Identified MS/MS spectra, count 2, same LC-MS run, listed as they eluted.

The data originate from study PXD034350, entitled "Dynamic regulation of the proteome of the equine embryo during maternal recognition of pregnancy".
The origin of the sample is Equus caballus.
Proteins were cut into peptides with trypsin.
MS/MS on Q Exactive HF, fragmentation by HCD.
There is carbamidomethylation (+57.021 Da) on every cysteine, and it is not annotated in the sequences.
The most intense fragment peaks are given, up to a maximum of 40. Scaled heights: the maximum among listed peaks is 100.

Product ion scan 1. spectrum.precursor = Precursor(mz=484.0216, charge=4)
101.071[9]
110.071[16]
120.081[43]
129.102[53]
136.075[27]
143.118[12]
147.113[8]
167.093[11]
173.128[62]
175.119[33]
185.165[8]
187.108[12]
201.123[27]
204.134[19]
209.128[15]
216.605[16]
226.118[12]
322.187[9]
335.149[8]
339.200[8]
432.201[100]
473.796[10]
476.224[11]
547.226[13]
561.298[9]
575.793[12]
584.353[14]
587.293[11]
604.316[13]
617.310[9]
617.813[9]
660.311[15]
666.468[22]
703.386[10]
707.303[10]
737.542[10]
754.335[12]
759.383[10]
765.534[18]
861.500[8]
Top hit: TVIAHVSKPGAIVLDPCR, probability 90%
Peaks accounted for:
- 110.07: H immonium
- 173.13: a2
- 175.12: y1
- 187.11: int. VS
- 201.12: b2
- 216.61: y3++
- 226.12: int. PGA
- 322.19: int. IAH
- 335.15: y2
- 339.20: int. PGAI
- 432.20: y3
- 547.23: y4
- 660.31: y5
- 759.38: y6

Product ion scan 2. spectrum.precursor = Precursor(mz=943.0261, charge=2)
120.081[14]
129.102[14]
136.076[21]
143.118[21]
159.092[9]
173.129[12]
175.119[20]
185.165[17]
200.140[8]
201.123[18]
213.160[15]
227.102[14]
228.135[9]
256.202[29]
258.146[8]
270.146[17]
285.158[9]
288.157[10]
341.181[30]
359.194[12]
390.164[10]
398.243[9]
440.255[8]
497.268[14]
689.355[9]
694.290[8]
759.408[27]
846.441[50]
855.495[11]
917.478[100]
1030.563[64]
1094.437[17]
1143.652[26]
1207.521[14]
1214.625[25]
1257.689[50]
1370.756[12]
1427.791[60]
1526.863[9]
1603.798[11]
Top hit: SLSAVGLNLIASGGTANALR, probability 99%
Peaks accounted for:
- 173.13: a2
- 175.12: y1
- 200.14: int. LN-CO
- 201.12: b2
- 228.14: int. LN
- 258.15: int. SAV
- 270.15: b3-H2O
- 285.16: int. GLN
- 288.16: b3
- 341.18: b4-H2O
- 359.19: b4
- 440.26: b5-H2O
- 497.27: b6-H2O
- 759.41: y8
- 846.44: y9
- 855.50: b9
- 917.48: y10
- 1030.56: y11
- 1143.65: y12
- 1257.69: y13
- 1427.79: y15
- 1526.86: y16